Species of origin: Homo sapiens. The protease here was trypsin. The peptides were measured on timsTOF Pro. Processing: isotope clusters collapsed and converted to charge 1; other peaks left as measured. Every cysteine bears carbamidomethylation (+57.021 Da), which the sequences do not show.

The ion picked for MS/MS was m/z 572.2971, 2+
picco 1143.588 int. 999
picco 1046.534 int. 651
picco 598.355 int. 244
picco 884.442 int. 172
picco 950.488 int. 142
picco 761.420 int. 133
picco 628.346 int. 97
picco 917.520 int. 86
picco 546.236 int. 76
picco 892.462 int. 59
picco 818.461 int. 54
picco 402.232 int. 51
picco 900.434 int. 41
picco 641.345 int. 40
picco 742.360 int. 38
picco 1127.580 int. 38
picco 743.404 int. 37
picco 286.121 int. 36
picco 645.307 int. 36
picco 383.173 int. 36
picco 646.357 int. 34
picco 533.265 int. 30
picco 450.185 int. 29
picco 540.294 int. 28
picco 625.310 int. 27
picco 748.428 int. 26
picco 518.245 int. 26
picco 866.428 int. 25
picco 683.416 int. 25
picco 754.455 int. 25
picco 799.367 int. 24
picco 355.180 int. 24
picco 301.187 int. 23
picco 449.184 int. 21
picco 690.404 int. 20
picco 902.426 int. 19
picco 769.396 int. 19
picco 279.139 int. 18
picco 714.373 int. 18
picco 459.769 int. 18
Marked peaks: 301.19 is y3 +GPK, 402.23 is y4 +T, 598.36 is y6 +PV, 761.42 is y7 +Y, 892.46 is y8 +M, 1046.53 is y10 +PG, 383.17 is b4, 546.24 is b5 +Y, 742.36 is b7 +PV, 900.43 is b9 +TG, 743.40 is y7-H2O, 355.18 is a4, 518.25 is a5, 1143.59 is p, 286.12 is int PGM, 449.18 is int PGMY, 645.31 is int PGMYPV
What it could be: {"PPGMYPVTGPK": 0.99}
Chemical formula: C53H82N12O14S | Calculated mass: 1142.5794 Da | Precursor error: +0.2 ppm | Intensity explained: 71% | Backbone bonds with an ion: 7 of 10 | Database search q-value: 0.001 | Protein match: Lipoma-preferred partner (LPP, Q93052) | Species: Homo sapiens | Termini: one end was not made by the enzyme | Order taken from the database: P2-G3, P6-V7, P10-K11